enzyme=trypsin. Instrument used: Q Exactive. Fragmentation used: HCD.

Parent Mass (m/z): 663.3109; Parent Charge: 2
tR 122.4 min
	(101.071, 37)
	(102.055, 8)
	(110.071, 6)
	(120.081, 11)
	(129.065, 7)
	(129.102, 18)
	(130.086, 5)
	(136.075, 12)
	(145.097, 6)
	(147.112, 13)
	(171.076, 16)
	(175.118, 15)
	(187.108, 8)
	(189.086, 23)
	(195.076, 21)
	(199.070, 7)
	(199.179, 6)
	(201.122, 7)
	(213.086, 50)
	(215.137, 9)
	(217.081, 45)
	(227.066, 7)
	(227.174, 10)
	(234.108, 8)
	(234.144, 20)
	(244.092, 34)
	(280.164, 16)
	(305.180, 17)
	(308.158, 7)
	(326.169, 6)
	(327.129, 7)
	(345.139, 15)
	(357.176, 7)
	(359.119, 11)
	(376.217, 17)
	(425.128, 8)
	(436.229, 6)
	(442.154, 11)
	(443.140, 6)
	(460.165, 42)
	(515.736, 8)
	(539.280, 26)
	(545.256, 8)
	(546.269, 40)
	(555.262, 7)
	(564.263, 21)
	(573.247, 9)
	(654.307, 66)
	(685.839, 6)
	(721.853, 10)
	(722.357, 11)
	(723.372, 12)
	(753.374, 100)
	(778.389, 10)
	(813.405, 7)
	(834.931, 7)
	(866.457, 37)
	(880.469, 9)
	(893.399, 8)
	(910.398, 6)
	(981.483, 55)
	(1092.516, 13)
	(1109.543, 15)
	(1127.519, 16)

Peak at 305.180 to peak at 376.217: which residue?
The difference is 71.037, which corresponds to alanine (A), residue mass 71.037.

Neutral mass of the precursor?
1324.607 Da, from (m/z − 1.00728) × 2.

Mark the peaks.
147.112 = y1 +K, 234.144 = y2 +S, 305.180 = y3 +A, 376.217 = y4 +A, 539.280 = y5 +Y, 654.307 = y6 +D, 753.374 = y7 +V, 866.457 = y8 +I, 981.483 = y9 +D, 1109.543 = y10 +Q, 217.081 = b2 +TD, 345.139 = b3 +Q, 460.165 = b4 +D, 573.247 = b5 +I, 129.102 = y1-H2O, 130.086 = y1-NH3, 1092.516 = y10-NH3, 546.269 = y10-H2O²⁺, 199.070 = b2-H2O, 327.129 = b3-H2O, 442.154 = b4-H2O, 443.140 = b4-NH3, 189.086 = a2, 545.256 = a5, 244.092 = internal-DQ, 357.176 = internal-QDI, 359.119 = internal-DQD, 101.071 = imm(Q), 136.075 = imm(Y)

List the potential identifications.
TDQDIVDYAASK
Confidence in the match: 0.99
Other contenders: n/a

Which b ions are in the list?
b2, b3, b4 and b5.

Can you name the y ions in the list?
y1, y2, y3, y4, y5, y6, y7, y8, y9 and y10.

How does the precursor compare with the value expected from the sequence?
Since the calculated m/z is 663.3146, the error works out to -5.6 ppm.

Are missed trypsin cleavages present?
No missed sites.